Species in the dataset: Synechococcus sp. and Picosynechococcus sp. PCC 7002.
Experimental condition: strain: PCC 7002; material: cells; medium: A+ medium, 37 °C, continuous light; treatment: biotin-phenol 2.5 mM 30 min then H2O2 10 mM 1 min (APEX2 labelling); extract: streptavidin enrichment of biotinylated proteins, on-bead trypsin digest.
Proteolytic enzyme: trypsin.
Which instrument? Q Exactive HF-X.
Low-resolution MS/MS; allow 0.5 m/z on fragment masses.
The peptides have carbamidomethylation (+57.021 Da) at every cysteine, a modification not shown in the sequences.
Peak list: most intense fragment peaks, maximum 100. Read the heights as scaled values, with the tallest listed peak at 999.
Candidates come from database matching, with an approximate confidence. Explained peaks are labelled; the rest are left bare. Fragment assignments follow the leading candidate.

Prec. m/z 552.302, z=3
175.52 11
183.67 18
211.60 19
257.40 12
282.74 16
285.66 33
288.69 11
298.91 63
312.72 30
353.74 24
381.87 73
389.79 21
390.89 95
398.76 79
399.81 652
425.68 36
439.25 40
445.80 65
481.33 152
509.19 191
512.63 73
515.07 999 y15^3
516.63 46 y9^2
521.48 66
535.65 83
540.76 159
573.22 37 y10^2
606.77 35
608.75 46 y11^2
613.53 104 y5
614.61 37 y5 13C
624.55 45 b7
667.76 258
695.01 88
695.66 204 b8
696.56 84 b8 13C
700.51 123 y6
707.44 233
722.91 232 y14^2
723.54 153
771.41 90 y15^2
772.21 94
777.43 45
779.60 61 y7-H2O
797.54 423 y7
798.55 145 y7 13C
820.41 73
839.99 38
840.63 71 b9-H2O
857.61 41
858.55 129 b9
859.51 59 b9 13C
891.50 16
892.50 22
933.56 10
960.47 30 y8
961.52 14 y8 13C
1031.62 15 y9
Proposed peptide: LPAGTAIAYPSTSLHR
Chance of being right: 99%
Alternative assignments: nothing close
Modifications: none; Formula: C74H119N21O22; Monoisotopic mass: 1653.8839 Da; Backbone bonds with an ion: 9 of 15; Protein match: PKHD-type hydroxylase SYNPCC7002_A2658 (SYNPCC7002_A2658, B1XLW1); Location: 139-154; Neutral mass: 1653.884 Da